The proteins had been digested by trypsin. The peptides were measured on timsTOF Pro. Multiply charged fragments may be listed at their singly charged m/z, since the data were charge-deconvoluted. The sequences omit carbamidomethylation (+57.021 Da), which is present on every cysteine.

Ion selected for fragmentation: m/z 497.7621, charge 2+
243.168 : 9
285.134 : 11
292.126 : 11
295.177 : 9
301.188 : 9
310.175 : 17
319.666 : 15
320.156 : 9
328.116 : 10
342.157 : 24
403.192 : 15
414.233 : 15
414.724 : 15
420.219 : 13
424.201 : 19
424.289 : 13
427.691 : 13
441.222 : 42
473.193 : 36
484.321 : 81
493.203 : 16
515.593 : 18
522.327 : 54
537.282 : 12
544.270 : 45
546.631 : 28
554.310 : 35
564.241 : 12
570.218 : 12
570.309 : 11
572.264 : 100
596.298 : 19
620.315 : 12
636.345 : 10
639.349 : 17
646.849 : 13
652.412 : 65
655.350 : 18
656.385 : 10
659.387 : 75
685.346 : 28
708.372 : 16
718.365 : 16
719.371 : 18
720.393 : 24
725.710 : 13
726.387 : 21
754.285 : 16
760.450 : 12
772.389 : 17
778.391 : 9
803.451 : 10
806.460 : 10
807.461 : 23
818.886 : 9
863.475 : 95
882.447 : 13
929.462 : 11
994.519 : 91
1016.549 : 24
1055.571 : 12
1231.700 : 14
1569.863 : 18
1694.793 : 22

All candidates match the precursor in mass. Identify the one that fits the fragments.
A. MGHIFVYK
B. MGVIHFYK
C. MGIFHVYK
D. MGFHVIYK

D, which is MGFHVIYK. b and y ions matched: 4 for A, 4 for B, 4 for C and 8 for D.

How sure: 0.99
Fragment assignments:
y2: 310.175
internal GFH: 342.157
internal GFHV: 441.222
b4: 473.193
y4: 522.327
a5: 544.270
b5: 572.264
y5: 659.387
b6: 685.346
y6: 806.460
y7: 863.475
p: 994.519